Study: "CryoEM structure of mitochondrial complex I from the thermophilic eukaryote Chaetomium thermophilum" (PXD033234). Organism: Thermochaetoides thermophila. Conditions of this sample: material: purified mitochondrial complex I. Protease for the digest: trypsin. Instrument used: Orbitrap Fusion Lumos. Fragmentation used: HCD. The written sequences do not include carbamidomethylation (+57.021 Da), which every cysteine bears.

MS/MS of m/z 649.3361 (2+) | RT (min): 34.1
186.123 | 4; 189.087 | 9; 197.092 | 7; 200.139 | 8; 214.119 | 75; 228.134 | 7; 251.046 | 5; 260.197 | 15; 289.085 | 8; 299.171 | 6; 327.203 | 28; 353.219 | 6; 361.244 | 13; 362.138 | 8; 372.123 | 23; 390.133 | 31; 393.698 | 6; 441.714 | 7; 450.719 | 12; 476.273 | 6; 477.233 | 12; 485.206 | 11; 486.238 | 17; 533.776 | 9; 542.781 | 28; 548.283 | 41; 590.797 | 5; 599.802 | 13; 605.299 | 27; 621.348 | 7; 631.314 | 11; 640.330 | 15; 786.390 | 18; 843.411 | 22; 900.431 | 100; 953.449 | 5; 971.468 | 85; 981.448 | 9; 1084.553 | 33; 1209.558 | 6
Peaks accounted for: 186.123: a2, 197.092: b2-NH3, 200.139: internal-NL-CO, 214.119: b2, 228.134: internal-NL, 299.171: internal-NLA, 327.203: b3, 393.698: y6++, 441.714: y8-H2O++, 450.719: y8++, 477.233: y9-H2O++, 486.238: y9++, 533.776: y10-H2O++, 542.781: y10++, 548.283: y4, 590.797: y11-H2O++, 599.802: y11++, 631.314: y5-H2O, 640.330: precursor-H2O++, 786.390: y6, 843.411: y7, 900.431: y8, 971.468: y9, 1084.553: y10
Peptide: VNLAGGHTPFER
Match probability: 0.99
PTMs: none; Elemental formula: C57H88N18O17; Matched intensity: 75%; Bond coverage: 7 of 11; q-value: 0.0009; Protein match: Putative UPF0619 GPI-anchored membrane protein (CTHT_0072360, G0SFW3); Species: Chaetomium thermophilum; Termini: one end was not made by the enzyme